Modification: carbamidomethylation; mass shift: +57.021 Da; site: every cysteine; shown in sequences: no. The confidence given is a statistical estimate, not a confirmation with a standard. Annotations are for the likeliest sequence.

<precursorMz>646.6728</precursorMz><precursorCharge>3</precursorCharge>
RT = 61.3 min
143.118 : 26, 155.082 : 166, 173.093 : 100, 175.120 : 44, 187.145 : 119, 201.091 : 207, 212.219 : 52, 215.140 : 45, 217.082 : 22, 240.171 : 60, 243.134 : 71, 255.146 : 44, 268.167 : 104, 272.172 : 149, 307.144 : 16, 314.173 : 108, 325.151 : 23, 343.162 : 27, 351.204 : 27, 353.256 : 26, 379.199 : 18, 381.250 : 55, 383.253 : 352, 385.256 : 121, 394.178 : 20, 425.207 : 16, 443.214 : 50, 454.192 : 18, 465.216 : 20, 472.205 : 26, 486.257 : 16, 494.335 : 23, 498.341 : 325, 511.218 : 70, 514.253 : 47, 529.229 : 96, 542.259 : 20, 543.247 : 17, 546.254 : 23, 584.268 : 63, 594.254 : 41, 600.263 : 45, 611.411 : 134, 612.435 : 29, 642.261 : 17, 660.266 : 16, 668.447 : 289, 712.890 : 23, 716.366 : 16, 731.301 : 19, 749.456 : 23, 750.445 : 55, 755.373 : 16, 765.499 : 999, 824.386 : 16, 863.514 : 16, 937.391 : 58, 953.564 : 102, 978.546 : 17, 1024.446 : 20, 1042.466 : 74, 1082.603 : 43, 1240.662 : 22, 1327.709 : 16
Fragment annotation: [(175.120, "y1"), (272.172, "y2"), (385.256, "y3"), (498.341, "y4"), (668.447, "y6"), (765.499, "y7"), (383.253, "y7^2+"), (953.564, "y9"), (1082.603, "y10"), (1327.709, "y13"), (712.890, "y14^2+"), (201.091, "b2"), (314.173, "b3"), (443.214, "b4"), (514.253, "b5"), (1042.466, "b11"), (255.146, "y2-17"), (425.207, "b4-18"), (173.093, "a2"), (486.257, "a5"), (155.082, "internal PG"), (215.140, "internal EL-28"), (243.134, "internal EL"), (268.167, "internal PGI"), (343.162, "internal PSGT"), (381.250, "internal PGII"), (472.205, "internal PSGTE"), (494.335, "internal PGIII"), (529.229, "internal PSGTEG")]
ID: AELEAPSGTEGMPGIIIPR
Reliability: very strong
Precursor error: +1.9 ppm
Cleavages seen: 14 of 18
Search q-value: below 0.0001
Protein's organism: Brucella abortus
Observed mass: 1936.997 Da
Stretches of unproven order: A1-E2, S7-T9, G14-I15

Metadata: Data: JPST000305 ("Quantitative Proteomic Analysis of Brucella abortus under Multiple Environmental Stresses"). Sample source (organism): Brucella abortus. Conditions of this sample: strain: 104-M; material: cells. Proteins were proteolysed with trypsin. MS used: Q Exactive.